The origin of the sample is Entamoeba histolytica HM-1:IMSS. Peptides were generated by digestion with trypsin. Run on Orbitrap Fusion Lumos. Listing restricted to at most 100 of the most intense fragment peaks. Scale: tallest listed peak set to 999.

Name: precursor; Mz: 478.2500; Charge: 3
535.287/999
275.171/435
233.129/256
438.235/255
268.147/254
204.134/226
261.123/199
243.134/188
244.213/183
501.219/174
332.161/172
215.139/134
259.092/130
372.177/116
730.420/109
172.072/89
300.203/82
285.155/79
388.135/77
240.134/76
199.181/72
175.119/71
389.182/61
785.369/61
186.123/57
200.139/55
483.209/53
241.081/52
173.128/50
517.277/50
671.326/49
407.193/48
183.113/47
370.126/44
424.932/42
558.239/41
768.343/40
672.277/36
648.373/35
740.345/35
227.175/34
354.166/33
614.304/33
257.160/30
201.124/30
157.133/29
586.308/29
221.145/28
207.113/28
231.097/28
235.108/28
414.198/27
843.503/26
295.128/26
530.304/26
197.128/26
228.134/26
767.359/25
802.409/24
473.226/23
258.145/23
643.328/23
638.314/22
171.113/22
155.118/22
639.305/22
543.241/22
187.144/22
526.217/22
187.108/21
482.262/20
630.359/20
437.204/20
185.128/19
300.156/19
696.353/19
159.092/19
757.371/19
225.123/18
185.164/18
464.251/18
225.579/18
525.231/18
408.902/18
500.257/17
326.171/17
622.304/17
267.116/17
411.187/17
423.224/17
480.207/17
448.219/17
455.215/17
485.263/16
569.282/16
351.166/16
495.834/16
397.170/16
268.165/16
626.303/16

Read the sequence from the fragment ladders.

Precursor m/z 478.2500, charge 3+, neutral mass 1431.728 Da.

From the C-terminus, the y series, with water plus one proton (19.018) as its origin:
y2 204.134: +185.116 = tentatively G + K, order unknown
y3 275.171: +71.037 = A
y4 438.235: +163.064 = Y
y5 535.287: +97.052 = P
y6 648.373: +113.086 = L/I
Gap between the last y ion and the whole peptide (MH+): 784.36 = an unresolved gap

Series: b; read from: N-terminus; start: a proton (1.007):
b2 243.134: +242.127 = tentatively E + L/I, or K + N, order unknown
b3 372.177: +129.043 = E
b4 501.219: +129.042 = E
b5 614.304: +113.085 = L/I
b6 671.326: +57.022 = G
b7 785.369: +114.043 = N

These singly charged ions give only part of the sequence: {242.127}EELGNLPYA{185.116}. L stands for leucine or isoleucine, which have the same mass.

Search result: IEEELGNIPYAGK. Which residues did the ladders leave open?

Gap 242.127 -> IE (242.127)
Gap 185.116 -> GK (185.116)
Whole peptide: calculated 1431.725 Da, measured 1431.728.

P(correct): 0.99
Identified fragments:
171.11  internal-LG
172.07  internal-GN
186.12  y2-H2O
187.11  y2-NH3
200.14  internal-NI-CO
204.13  y2
207.11  internal-YA-CO
215.14  a2
225.12  b2-H2O
228.13  internal-NI
231.10  internal-EE-CO
233.13  internal-PY-CO
235.11  internal-YA
241.08  internal-EE-H2O
243.13  b2
257.16  y3-H2O
258.15  y3-NH3
259.09  internal-EE
261.12  internal-PY
268.15  y5²⁺
275.17  y3
285.16  internal-LGN
300.16  internal-ELG
332.16  internal-PYA
354.17  b3-H2O
370.13  internal-EEE-H2O
372.18  b3
388.14  internal-EEE
389.18  internal-PYAG
414.20  internal-ELGN
438.24  y4
473.23  a4
483.21  b4-H2O
501.22  b4
535.29  y5
586.31  a5
614.30  b5
643.33  a6
648.37  y6
671.33  b6
757.37  a7
767.36  b7-H2O
768.34  b7-NH3
785.37  b7
802.41  y8-NH3